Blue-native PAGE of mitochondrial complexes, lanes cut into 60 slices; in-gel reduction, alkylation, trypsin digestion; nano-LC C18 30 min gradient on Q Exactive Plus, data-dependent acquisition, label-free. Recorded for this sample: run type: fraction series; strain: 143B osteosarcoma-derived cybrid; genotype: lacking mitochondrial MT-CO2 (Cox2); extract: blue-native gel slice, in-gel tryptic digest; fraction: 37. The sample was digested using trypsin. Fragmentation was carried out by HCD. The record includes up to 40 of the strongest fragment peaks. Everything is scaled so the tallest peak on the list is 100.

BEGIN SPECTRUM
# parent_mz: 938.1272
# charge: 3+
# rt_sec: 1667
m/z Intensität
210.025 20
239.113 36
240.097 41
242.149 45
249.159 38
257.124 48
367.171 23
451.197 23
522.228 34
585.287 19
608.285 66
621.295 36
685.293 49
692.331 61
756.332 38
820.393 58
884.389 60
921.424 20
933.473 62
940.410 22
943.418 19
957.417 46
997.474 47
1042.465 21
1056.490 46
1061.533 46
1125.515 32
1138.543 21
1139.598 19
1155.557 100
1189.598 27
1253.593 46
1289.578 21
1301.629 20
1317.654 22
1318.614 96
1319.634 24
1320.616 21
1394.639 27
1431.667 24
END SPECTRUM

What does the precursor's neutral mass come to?
Subtract 1.00728 from the m/z and multiply the result by 3: 2811.360 Da.

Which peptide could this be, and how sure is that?
ISSTSHTQDVVYLQQQLQAYAM[Oxidation]ER
Probability: 0.99

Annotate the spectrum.
| m/z | ion |
|---|---|
| 239.113 | internal HT |
| 242.149 | internal LQ |
| 257.124 | internal QQ |
| 367.171 | internal HTQ |
| 451.197 | y3 |
| 522.228 | y4 |
| 621.295 | y5-CH4SO |
| 685.293 | y5 |
| 692.331 | y6-CH4SO |
| 756.332 | y6 |
| 820.393 | y13-H2O++ |
| 884.389 | y7 |
| 933.473 | y8-CH4SO |
| 940.410 | b9-NH3 |
| 957.417 | b9 |
| 997.474 | y8 |
| 1056.490 | b10 |
| 1061.533 | y9-CH4SO |
| 1125.515 | y9 |
| 1138.543 | b11-NH3 |
| 1155.557 | b11 |
| 1253.593 | y10 |
| 1317.654 | y11-CH4SO |
| 1318.614 | b12 |
| 1319.634 | b23++ |